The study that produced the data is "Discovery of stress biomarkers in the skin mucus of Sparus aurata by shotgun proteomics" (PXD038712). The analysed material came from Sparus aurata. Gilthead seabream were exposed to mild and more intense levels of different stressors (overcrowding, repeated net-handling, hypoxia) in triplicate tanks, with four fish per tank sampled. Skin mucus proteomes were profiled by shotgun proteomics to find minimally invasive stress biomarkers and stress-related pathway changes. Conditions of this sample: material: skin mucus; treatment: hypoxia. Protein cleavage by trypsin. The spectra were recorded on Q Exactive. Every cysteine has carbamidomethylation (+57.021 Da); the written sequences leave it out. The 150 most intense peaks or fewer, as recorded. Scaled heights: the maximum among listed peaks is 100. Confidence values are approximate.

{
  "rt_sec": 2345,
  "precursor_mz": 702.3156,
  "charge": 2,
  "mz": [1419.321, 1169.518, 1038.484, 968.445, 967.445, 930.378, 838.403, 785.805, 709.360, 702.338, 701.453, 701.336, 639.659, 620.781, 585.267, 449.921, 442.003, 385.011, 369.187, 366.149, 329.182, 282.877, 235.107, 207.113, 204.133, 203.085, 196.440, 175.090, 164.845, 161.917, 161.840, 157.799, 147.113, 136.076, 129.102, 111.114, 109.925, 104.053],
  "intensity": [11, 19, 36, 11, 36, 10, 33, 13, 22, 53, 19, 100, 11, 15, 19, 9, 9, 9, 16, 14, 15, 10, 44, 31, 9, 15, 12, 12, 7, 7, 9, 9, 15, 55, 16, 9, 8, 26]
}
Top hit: YAMAEEFSRDGK
Reliability: confident, 99%
Alternative assignments: none
Monoisotopic mass: 1402.6187 Da | Intensity explained: 55% | Backbone bonds with an ion: 8 of 11 | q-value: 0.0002 | From protein: Protein disulfide-isomerase (PDIA3, A0A671XUZ4) | Protein positions: 329-340 | Precursor neutral mass: 1402.617 Da | Residues whose order the peaks leave open: F7-D10
Fragment assignments: immonium M (104.053), y1-H2O (129.102), immonium Y (136.076), y1 (147.113), internal AM-CO (175.090), internal AM (203.085), y2 (204.133), a2 (207.113), b2 (235.107), b3 (366.149), y10^2 (585.267), y11^2 (620.781), y6 (709.360), y7 (838.403), y8 (967.445), y8 M+1 (968.445), y9 (1038.484), y10 (1169.518)